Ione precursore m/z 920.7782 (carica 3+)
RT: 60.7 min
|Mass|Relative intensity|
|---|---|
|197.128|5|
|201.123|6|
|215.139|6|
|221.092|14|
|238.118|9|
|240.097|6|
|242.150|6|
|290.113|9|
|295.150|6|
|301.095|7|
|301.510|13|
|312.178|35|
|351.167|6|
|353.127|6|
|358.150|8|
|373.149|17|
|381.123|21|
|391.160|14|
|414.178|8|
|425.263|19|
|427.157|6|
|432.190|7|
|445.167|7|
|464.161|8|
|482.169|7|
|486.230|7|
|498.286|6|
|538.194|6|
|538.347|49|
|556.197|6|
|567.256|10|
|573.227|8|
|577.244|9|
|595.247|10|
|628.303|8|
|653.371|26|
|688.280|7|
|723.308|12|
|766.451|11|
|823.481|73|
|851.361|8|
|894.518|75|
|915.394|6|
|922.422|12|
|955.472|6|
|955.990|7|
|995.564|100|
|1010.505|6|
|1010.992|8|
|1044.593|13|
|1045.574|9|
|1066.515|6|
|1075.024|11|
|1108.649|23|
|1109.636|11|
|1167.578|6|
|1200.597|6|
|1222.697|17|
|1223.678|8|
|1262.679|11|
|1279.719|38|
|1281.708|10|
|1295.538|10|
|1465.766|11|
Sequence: YGC[+57.0215]TLQQGGSDQWGNLTAGLDLIHR
Posterior probability: 99%
Modifications: carbamidomethylation on C3 | Formula: C118H182N36O39S | Monoisotopic mass: 2759.3086 Da | Explained intensity: 73% | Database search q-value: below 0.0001 | Species: Streptomyces peucetius | Measured neutral mass: 2759.313 Da | Residues whose order the peaks leave open: Y1-G2, G8-Q12, H24-R25
Assigned peaks:
* 995.564 = y9+
* 894.518 = y8+
* 823.481 = y7+
* 538.347 = y4+
* 1279.719 = y12+
* 312.178 = y2+
* 653.371 = y5+
* 1108.649 = y10+
* 381.123 = b3+
* 425.263 = y3+
* 1222.697 = y11+
* 221.092 = b2+
* 723.308 = b6+
* 1262.679 = y12-NH3+
* 1465.766 = y13+
* 766.451 = y6+
* 1075.024 = y20-NH3++
* 595.247 = b5+
* 1295.538 = b12+
* 577.244 = b5-H2O+
* 464.161 = b4-H2O+
* 1010.992 = y19-NH3++
* 358.150 = internal-WGN
* 851.361 = b7+
* 482.169 = b4+
* 432.190 = internal-GC[+57.0215]TL
* 242.150 = internal-LQ
* 295.150 = y2-NH3+
* 955.472 = y18++
* 215.139 = internal-TL
* 1010.505 = y19-H2O++
* 353.127 = a3+
* 498.286 = y9++
* 197.128 = internal-TL-H2O

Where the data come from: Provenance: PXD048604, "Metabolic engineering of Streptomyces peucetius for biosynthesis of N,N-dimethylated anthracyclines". Sample origin: Streptomyces peucetius subsp. caesius. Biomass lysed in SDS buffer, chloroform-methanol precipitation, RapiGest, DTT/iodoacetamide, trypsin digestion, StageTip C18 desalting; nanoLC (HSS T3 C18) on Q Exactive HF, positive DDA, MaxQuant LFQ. The peptides come from proteins digested with trypsin. MS2 spectra: HCD, acquired on Q Exactive HF.